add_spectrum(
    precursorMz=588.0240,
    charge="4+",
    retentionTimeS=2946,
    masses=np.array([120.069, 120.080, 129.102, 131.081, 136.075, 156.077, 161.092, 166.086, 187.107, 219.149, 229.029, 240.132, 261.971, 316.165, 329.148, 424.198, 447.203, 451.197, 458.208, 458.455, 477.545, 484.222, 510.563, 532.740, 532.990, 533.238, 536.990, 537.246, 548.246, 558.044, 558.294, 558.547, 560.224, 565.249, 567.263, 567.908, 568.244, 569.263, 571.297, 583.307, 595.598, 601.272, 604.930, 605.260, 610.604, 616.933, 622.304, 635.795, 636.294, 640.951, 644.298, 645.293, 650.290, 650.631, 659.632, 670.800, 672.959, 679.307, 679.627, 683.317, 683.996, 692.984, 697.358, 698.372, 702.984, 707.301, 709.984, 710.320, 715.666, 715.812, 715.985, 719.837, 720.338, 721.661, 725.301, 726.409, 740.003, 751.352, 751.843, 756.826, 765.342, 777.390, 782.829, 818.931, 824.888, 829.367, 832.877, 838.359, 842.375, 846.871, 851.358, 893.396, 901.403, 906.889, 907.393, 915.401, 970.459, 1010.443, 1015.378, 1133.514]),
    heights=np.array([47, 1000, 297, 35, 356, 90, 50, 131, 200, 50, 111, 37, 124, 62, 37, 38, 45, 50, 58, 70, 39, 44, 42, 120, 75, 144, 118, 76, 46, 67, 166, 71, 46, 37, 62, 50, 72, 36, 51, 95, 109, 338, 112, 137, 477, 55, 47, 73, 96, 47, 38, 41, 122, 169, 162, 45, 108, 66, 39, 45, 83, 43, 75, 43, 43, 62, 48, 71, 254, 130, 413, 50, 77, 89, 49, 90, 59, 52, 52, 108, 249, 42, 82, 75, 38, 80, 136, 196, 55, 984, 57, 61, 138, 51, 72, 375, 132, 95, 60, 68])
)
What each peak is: 187.11 is y2 +AP, 697.36 is b6, 970.46 is b9 +SGE, 1133.51 is b10 +Y, 567.26 is b10++, 635.80 is b11++ +H, 424.20 is b11+++, 715.81 is b12++ +C(cam), 477.55 is b12+++, 765.34 is b13++ +V, 510.56 is b13+++, 846.87 is b14++ +Y, 915.40 is b15++ +H, 610.60 is b15+++, 659.63 is b16+++ +F, 721.66 is b18+++ +VS, 707.30 is b12-NH3++, 756.83 is b13-NH3++, 838.36 is b14-NH3++, 906.89 is b15-NH3++, 560.22 is internal YHC(cam)V, 569.26 is internal PRAED, 120.08 is F immonium, 136.08 is Y immonium, 636.29 is b11++ iso1, 907.39 is b15-NH3++ iso1
Candidate sequences:
  KPRAEDSGEYHC(cam)VYHFVSAP, 99%
Mods: carbamidomethylation on C12
Precursor error: +1.1 ppm
Matched intensity: 45%
Bond coverage: 10 of 19
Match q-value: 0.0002
From protein: Neuroplastin (NPTN, Q9Y639)
Position in protein: 207-226
Measured neutral mass: 2348.067 Da
Order not shown by the fragments: K1-D6, S7-E9, V17-S18, A19-P20

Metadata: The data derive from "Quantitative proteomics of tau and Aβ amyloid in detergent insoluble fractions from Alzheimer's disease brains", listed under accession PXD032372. Species of origin: Homo sapiens. Sample conditions: material: frontal cortex; clinical group: Alzheimer's disease. Proteins were cut into peptides with Lys-N. Instrument and fragmentation method: Orbitrap Eclipse, HCD.